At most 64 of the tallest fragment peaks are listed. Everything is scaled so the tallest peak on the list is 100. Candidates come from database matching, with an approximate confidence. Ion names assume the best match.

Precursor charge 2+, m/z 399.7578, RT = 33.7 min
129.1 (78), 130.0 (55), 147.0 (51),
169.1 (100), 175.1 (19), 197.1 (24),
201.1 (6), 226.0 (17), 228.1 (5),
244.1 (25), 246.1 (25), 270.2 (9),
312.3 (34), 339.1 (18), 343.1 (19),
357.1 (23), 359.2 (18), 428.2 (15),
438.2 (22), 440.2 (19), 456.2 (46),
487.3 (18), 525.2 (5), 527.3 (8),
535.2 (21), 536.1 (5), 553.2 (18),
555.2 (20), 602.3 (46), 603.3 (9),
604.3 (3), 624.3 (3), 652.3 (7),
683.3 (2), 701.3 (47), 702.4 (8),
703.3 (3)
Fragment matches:
y1 +K	147.0
y2 +V	246.1
y3 +L	359.2
y4 +K	487.3
y4^2+	244.1
y5 +D	602.3
y6 +V	701.3
b2 +PV	197.1
b4 +DK	440.2
b5 +L	553.2
b6 +V	652.3
y1-H2O	129.1
y2-H2O	228.1
y6-H2O	683.3
b5-H2O	535.2
a2	169.1
a5	525.2
a6	624.3
y5 isotope	603.3
y6 isotope	702.4
First choice: PVDKLVK (confident, 99%)
Modified residues: none
Chemical formula: C37H67N9O10
Share of listed intensity explained: 62%
Bond coverage: 6 of 6
Measured neutral mass: 797.501 Da
Stretches of unproven order: none

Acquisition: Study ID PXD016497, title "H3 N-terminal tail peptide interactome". Sample source (organism): Xenopus laevis. Conditions of this sample: material: egg extract; extract: biotinylated H3.3 N-terminal tail peptide pull-down, streptavidin beads. Protease: trypsin. Acquisition: HCD on Orbitrap Fusion. Fragment tolerance: 0.5 m/z.